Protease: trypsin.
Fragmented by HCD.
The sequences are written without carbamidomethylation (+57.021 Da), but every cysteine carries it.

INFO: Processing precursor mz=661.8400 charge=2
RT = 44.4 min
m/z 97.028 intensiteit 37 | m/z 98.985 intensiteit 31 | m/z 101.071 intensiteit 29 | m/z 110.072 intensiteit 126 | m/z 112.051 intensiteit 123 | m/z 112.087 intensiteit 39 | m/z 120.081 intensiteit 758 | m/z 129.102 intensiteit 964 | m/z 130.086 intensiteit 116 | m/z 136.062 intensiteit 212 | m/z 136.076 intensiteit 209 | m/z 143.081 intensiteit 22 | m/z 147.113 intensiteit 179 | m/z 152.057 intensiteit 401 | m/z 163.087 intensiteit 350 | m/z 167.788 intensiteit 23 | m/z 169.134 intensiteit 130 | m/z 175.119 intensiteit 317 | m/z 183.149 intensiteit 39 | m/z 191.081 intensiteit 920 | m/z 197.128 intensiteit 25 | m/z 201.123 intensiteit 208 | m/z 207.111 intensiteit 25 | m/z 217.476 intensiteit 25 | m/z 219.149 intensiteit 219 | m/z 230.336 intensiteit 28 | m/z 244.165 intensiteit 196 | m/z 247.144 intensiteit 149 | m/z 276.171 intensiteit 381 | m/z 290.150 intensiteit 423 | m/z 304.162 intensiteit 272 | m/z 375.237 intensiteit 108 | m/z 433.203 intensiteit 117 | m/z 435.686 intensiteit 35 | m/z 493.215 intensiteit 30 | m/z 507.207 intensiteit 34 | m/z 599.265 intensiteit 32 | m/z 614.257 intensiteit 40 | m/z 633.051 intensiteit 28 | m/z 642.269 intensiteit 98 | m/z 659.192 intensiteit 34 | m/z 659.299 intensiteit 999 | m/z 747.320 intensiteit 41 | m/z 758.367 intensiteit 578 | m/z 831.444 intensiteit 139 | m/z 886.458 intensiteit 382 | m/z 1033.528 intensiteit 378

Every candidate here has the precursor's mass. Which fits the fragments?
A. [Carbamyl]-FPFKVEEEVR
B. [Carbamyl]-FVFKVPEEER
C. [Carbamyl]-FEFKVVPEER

Choose B, [Carbamyl]-FVFKVPEEER.

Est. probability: 99%
Fragment matches: 175.12 -> y1+; 304.16 -> y2+; 433.20 -> y3+; 659.30 -> y5+; 758.37 -> y6+; 886.46 -> y7+; 1033.53 -> y8+; 191.08 -> b1+; 290.15 -> b2+; 642.27 -> y5-NH3+; 163.09 -> a1+; 169.13 -> int(VP-CO); 197.13 -> int(VP); 219.15 -> int(VF-CO); 247.14 -> int(VF); 276.17 -> int(FK); 375.24 -> int(VFK); 112.09 -> R-NH3 immonium; 120.08 -> F immonium